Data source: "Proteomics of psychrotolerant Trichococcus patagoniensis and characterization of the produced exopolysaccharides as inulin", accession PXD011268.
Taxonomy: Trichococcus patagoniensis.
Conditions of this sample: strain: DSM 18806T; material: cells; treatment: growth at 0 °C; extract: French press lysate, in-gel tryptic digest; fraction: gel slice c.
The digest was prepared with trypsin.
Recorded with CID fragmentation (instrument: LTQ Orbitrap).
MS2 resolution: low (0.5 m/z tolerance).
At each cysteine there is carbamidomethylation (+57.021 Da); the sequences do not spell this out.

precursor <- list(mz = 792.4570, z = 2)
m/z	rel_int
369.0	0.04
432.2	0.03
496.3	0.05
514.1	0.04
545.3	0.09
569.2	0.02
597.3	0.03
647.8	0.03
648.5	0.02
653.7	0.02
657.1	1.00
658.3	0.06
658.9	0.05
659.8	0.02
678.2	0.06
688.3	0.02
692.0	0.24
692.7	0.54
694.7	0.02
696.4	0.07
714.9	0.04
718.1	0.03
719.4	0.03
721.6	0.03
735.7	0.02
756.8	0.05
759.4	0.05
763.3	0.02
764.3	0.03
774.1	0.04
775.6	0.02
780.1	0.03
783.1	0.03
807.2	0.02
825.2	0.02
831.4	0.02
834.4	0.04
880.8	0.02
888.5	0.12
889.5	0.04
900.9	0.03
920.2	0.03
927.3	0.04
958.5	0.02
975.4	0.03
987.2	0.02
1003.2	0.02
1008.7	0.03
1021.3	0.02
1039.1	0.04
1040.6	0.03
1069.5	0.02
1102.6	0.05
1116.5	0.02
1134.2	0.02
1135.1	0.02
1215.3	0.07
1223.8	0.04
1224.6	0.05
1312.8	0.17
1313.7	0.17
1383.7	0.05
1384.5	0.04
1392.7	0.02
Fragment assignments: 432.2 = y4, 545.3 = y5, 759.4 = y7, 888.5 = y8, 1102.6 = y10, 1312.8 = y12, 657.1 = y12^2+, 1383.7 = y13, 692.7 = y13^2+, 597.3 = b6, 696.4 = b7, 1223.8 = b12, 569.2 = a6, 889.5 = y8 iso1, 1313.7 = y12 iso1, 1384.5 = y13 iso1
Leading candidate: TVAPLDVETIIASVR - 99%
Modified residues: none
Molecular formula: C70H122N18O23
Organism: Trichococcus patagoniensis
Observed mass: 1582.899 Da
Residues whose order the peaks leave open: T1-V2, P4-L5, T9-I10, S13-R15